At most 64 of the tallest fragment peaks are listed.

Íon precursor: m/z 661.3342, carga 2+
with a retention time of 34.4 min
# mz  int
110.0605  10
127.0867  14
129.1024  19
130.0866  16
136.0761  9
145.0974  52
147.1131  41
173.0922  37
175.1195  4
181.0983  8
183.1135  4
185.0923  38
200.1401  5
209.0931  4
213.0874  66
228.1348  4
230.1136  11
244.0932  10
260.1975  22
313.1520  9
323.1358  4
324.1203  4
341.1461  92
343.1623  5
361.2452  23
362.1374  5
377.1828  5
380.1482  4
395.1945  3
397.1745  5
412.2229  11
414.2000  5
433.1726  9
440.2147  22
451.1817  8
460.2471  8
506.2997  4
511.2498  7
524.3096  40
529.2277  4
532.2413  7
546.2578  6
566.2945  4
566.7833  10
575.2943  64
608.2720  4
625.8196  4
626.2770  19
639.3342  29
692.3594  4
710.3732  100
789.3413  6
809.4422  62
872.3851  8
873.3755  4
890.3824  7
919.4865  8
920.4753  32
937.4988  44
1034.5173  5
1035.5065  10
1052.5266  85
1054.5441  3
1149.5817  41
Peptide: ATPDQVADYTLK - 0.99
Modified residues: none
Molecular formula: C58H92N14O21
Calculated mass: 1320.6561 Da
Precursor mass error: -1.7 ppm
Cleavages seen: 11 of 11
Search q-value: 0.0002
Explained peaks:
y1-H2O	129.1024
y1-NH3	130.0866
Y immonium	136.0761
a2	145.0974
y1	147.1131
b2	173.0922
int. PD-CO	185.0923
int. QV-CO	200.1401
int. PD	213.0874
int. QV	228.1348
int. DQ	244.0932
y2	260.1975
int. PDQ	341.1461
int. DQV	343.1623
y3	361.2452
int. DYT-H2O	362.1374
int. DYT	380.1482
int. DQVA	414.2000
int. PDQV	440.2147
int. ADYT	451.1817
y8-H2O++	460.2471
y4-H2O	506.2997
int. PDQVA	511.2498
y4	524.3096
y10-H2O++	566.2945
y10-NH3++	566.7833
y10++	575.2943
y11++	625.8196
int. PDQVAD	626.2770
y5	639.3342
y6-H2O	692.3594
y6	710.3732
y7	809.4422
y8-H2O	919.4865
y8-NH3	920.4753
y8	937.4988
y9-H2O	1034.5173
y9-NH3	1035.5065
y9	1052.5266
y10	1149.5817

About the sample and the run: Proteins were cut into peptides with trypsin. Peptides were fragmented with HCD.